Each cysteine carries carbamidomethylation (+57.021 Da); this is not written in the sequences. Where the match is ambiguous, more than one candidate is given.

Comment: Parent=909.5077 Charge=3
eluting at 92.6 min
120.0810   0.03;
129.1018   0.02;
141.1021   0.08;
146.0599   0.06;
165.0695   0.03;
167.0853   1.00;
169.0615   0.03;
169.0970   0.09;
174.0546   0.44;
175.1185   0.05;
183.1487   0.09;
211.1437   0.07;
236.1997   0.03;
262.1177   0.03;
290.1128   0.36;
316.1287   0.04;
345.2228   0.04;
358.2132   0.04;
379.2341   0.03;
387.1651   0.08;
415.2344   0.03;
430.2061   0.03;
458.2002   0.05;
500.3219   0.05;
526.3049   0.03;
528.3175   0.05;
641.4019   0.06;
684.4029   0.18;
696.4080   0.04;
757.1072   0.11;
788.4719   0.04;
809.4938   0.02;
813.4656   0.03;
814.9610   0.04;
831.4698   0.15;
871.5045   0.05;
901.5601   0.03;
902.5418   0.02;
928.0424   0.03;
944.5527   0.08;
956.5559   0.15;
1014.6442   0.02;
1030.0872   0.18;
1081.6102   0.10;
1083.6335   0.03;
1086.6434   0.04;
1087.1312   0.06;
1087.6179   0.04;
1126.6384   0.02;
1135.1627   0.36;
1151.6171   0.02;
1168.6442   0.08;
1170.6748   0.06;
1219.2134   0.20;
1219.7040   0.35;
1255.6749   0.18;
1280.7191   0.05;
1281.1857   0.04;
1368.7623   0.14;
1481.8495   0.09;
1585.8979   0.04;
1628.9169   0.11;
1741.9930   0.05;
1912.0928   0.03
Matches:
* AW(+31.99)PAPLFGLLFLLSSHLFPLEAVR, probability 0.90
Calculated mass: 2725.4996 Da
Share of listed intensity explained: 59%
Bond coverage: 19 of 23
From protein: Membrane-bound acylglycerophosphatidylinositol O-acyltransferase MBOAT7 (MBOAT7, Q96N66)
Protein positions: 195-218
Residues the ladder does not order: A1-W2, P19-E21, A22-V23
Peak labels: 120.0810 is Imm-F, 141.1021 is internal PA-CO, 169.0970 is internal PA, 175.1185 is y1, 183.1487 is internal PL-CO, 211.1437 is internal PL, 262.1177 is a2, 290.1128 is b2, 316.1287 is internal W(+31.99)P, 345.2228 is y3, 358.2132 is internal PLF, 379.2341 is internal PAPL, 387.1651 is b3, 415.2344 is internal PLFG, 430.2061 is a4, 458.2002 is b4, 526.3049 is internal PAPLF, 528.3175 is internal PLFGL, 641.4019 is internal PLFGLL, 684.4029 is y6, 813.4656 is y7-H2O, 814.9610 is y14^2, 831.4698 is y7, 871.5045 is y15^2, 928.0424 is y16^2, 944.5527 is y8, 956.5559 is y17^2, 1030.0872 is y18^2, 1081.6102 is y9, 1086.6434 is y19^2, 1126.6384 is y20-NH3^2, 1135.1627 is y20^2, 1151.6171 is y10-NH3, 1168.6442 is y10, 1170.6748 is y21^2, 1219.2134 is y22^2, 1255.6749 is y11, 1368.7623 is y12, 1481.8495 is y13, 1628.9169 is y14, 1741.9930 is y15, 1912.0928 is y17

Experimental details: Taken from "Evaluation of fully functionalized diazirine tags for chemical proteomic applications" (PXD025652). The sample was sourced from Homo sapiens. The peptides come from proteins digested with trypsin. The fragmentation method was HCD, and the measurements were made on Orbitrap Fusion Lumos.